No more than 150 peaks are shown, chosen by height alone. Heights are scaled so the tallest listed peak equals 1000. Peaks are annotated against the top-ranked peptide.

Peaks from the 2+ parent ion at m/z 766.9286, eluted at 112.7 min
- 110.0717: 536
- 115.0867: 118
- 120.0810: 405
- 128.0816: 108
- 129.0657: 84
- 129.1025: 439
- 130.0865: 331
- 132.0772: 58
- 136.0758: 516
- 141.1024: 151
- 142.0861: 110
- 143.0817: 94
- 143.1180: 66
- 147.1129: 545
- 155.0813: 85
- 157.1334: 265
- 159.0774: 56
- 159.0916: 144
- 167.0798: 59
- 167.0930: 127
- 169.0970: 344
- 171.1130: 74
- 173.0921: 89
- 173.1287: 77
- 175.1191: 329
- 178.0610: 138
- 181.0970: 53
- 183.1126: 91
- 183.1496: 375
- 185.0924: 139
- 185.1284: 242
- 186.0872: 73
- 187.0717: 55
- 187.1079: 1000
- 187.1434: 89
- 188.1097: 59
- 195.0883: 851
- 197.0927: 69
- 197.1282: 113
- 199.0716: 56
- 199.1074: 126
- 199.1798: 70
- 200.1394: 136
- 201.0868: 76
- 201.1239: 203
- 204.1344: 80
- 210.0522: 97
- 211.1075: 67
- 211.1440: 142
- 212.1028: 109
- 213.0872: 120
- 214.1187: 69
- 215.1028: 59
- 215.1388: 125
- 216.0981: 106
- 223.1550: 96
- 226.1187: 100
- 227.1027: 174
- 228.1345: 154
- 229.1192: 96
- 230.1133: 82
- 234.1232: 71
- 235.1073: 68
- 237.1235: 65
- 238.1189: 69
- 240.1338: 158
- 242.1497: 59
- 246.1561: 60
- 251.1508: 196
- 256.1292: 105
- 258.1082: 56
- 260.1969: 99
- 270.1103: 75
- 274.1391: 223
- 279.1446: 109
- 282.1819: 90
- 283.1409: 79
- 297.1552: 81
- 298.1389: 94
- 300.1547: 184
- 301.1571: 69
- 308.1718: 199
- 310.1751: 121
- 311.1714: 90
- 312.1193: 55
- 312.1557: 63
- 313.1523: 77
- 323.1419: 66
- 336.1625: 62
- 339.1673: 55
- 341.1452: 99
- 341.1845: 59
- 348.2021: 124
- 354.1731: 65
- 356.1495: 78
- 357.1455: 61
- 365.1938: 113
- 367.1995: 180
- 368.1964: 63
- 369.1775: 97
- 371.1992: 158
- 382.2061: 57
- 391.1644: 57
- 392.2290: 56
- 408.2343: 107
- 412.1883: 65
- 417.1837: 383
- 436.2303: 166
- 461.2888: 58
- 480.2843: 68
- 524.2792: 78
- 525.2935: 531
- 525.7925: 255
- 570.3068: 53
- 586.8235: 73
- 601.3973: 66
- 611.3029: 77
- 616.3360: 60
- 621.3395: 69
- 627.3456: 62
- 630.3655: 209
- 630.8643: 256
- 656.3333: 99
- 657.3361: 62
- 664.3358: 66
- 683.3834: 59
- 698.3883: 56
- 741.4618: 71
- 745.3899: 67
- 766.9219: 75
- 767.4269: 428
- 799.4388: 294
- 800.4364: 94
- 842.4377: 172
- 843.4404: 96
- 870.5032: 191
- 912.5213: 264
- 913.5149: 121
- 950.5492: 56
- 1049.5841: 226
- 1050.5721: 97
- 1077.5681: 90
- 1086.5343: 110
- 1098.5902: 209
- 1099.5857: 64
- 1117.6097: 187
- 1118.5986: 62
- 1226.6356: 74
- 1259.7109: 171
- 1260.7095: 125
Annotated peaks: 147.1129 = y1 +K | 310.1751 = y2 +Y | 367.1995 = y3 +G | 480.2843 = y4 +L | 627.3456 = y5 +F | 698.3883 = y6 +A | 799.4388 = y7 +T | 912.5213 = y8 +L | 1049.5841 = y9 +H | 525.2935 = y9(2+) | 1259.7109 = y11 +PI | 630.3655 = y11(2+) | 274.1391 = b2 +SK[Carboxymethyl] | 371.1992 = b3 +P | 621.3395 = b5 +IH | 129.1025 = y1-H2O | 130.0865 = y1-NH3 | 341.1845 = y6-NH3(2+) | 256.1292 = b2-H2O | 354.1731 = b3-NH3 | 348.2021 = int. PIH | 461.2888 = int. PIHL | 110.0717 = Imm-H | 120.0810 = Imm-F | 136.0758 = Imm-Y | 525.7925 = y9(2+) isotope | 630.8643 = y11(2+) isotope | 800.4364 = y7 isotope | 1260.7095 = y11 isotope
Putative peptide: SK[Carboxymethyl]PIHLTAFLGYK, 0.75 / something else, 0.25

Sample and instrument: Species in the dataset: Caenorhabditis elegans and Homo sapiens. The enzyme used for digestion was trypsin. Fragmentation: HCD; instrument: Q Exactive HF.